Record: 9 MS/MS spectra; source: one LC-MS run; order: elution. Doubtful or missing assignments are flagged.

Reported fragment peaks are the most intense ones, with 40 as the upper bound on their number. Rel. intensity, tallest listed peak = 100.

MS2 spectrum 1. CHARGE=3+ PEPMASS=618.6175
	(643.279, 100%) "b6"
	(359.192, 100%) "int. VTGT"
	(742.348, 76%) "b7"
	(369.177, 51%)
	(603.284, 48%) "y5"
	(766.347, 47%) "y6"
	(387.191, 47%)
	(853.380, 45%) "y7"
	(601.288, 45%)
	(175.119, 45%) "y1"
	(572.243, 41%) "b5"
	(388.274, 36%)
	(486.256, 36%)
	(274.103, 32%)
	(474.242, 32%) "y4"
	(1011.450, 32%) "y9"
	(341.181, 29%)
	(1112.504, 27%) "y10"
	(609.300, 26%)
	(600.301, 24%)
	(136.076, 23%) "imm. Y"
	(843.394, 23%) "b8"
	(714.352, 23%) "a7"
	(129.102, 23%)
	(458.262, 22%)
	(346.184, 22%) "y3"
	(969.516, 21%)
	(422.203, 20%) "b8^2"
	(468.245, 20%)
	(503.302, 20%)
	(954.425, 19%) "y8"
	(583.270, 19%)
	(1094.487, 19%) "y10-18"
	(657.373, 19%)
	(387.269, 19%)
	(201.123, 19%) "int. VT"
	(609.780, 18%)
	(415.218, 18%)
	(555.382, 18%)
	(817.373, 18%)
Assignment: RDDQGAVTGTSYEQGNR [0.99]
Chemical formula: C73H116N26O31 | Error: +0.4 ppm | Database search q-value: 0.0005

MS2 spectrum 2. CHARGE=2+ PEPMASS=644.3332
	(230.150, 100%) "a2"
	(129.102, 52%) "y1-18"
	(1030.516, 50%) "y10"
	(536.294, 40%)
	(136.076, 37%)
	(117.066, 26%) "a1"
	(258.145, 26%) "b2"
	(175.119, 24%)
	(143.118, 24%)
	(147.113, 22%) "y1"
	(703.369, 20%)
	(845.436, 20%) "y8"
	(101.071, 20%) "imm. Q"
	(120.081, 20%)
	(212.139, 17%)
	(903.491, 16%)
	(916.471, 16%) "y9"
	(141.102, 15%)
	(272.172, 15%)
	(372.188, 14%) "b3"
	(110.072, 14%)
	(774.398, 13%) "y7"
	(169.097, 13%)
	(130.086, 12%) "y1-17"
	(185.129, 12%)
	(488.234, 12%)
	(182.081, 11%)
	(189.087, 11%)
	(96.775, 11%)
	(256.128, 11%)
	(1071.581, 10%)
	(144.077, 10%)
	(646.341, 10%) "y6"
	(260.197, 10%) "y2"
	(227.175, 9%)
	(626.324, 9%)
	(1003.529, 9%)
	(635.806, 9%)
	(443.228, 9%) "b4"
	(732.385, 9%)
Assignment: (cam)-SLNAAQEAGELK [0.55] or something else [0.45]

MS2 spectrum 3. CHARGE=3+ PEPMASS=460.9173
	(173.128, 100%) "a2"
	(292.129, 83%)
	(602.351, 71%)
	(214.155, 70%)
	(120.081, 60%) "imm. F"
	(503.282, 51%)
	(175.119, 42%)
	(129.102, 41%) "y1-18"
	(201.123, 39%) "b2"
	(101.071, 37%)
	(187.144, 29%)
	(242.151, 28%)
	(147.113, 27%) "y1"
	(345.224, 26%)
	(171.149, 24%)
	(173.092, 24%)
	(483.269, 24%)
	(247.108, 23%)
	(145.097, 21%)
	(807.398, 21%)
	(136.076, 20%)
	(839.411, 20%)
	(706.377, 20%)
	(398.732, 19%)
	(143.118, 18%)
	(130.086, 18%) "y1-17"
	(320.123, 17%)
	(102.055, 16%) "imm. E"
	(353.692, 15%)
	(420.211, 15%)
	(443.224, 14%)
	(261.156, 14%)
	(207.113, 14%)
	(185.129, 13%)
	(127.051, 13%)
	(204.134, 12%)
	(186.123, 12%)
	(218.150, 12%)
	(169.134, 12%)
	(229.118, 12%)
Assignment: TVTAEESAFLK(cam)K [0.15] or TVTAE(cam)ESAFLKK [0.10] or TVTAEE(cam)SAFLKK [0.10] or something else [0.65]
The doubt is over which residue is modified.

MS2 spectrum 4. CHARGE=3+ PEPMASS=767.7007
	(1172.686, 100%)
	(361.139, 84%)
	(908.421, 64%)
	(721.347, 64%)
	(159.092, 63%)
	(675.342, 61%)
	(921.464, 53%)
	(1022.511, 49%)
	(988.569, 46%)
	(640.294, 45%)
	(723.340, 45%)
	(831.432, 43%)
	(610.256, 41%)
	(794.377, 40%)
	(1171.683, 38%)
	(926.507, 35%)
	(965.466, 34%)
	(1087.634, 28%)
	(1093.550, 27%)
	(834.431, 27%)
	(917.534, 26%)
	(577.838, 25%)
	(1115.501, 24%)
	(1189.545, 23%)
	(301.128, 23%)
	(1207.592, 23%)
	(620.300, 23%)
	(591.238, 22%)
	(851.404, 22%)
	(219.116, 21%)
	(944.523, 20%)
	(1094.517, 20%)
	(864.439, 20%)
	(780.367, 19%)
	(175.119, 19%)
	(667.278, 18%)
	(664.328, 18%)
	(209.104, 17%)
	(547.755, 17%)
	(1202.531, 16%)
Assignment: unknown

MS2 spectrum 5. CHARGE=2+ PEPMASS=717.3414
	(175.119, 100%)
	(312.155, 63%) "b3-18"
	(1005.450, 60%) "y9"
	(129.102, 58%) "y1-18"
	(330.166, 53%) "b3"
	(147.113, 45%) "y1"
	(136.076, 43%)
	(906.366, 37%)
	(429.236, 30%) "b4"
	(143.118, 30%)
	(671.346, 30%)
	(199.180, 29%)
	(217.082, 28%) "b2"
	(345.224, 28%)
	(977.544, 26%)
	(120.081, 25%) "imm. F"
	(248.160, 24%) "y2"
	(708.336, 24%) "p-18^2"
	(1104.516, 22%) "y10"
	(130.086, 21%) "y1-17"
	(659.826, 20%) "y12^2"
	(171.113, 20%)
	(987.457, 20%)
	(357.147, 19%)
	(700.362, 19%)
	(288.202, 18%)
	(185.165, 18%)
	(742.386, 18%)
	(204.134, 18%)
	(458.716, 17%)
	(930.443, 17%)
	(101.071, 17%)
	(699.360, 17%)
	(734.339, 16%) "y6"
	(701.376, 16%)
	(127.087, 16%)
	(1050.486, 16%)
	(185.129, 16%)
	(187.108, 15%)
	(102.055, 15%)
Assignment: DTLVVGDDTFTTK plus a sodium ion in place of a proton (+21.982 Da), site not determined [0.90]

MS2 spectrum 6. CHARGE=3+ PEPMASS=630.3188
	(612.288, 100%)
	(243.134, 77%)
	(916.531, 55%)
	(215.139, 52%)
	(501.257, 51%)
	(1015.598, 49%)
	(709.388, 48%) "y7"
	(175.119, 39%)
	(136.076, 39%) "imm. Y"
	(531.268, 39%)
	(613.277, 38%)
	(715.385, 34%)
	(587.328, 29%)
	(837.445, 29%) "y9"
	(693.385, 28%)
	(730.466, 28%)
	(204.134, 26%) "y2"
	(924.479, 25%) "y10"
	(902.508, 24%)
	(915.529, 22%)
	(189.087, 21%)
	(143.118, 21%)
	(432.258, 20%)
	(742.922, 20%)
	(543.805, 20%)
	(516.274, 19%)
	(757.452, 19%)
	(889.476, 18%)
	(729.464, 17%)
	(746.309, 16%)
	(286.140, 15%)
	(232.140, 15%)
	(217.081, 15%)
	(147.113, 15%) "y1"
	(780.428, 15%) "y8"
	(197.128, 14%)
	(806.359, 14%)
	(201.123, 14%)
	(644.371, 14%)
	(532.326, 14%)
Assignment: VGSQTLSYGASGAGTFSLGK with an M+1 precursor [0.85] or something else [0.15]
Chemical formula: C82H130N22O29 | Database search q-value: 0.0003

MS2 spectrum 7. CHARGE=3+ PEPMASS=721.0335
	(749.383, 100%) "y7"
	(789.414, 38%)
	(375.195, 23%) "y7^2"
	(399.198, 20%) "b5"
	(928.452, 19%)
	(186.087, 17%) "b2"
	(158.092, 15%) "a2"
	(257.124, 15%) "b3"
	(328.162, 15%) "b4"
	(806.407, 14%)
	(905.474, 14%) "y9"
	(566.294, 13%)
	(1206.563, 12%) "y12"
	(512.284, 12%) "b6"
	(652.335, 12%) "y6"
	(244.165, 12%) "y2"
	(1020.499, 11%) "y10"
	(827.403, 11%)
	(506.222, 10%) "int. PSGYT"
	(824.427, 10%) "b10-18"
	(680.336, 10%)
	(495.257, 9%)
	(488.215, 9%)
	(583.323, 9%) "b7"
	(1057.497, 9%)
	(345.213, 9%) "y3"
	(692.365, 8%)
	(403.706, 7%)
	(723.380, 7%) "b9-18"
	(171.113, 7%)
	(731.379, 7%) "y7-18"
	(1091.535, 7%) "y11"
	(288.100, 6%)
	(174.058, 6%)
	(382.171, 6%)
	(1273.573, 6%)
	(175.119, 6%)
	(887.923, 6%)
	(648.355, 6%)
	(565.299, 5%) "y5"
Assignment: (cam)-GAAAALASATIDADGVPSGYTPK [0.70] or something else [0.30]

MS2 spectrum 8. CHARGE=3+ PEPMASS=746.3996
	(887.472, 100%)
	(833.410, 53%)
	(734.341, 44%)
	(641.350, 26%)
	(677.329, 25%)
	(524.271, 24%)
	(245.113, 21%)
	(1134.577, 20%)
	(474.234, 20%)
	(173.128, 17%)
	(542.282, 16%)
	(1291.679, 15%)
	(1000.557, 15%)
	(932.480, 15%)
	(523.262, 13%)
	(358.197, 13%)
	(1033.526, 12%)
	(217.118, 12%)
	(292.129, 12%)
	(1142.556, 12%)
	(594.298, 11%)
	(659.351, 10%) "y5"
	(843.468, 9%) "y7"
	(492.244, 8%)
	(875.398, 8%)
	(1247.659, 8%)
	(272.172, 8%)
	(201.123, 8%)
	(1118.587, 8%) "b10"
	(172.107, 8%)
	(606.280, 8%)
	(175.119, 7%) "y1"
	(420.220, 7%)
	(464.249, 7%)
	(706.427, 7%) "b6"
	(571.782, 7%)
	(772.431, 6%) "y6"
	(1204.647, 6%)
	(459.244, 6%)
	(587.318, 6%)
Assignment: RPLPELPEADFQALEQQVR with an M+1 precursor [0.85] or something else [0.15]
Chemical formula: C99H158N28O31 | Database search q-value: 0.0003

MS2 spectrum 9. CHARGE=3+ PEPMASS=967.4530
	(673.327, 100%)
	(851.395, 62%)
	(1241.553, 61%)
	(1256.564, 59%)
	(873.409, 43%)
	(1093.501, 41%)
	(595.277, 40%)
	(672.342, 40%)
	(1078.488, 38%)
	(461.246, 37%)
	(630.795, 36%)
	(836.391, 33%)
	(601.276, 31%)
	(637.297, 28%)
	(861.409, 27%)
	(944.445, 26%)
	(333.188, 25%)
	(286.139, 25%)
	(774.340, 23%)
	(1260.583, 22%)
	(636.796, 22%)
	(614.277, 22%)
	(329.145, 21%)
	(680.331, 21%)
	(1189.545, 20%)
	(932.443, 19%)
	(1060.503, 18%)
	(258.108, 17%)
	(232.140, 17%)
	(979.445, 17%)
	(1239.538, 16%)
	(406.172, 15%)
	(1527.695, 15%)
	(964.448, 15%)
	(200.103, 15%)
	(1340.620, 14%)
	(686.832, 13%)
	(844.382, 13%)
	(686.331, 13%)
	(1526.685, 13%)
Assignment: no peptide assigned

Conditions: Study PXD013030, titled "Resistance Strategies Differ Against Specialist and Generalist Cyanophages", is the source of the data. Recorded for this sample: organism: Synechococcus; treatment: cyanophage infection. Cleavage enzyme: trypsin. MS instrument: Q Exactive | fragmentation: HCD.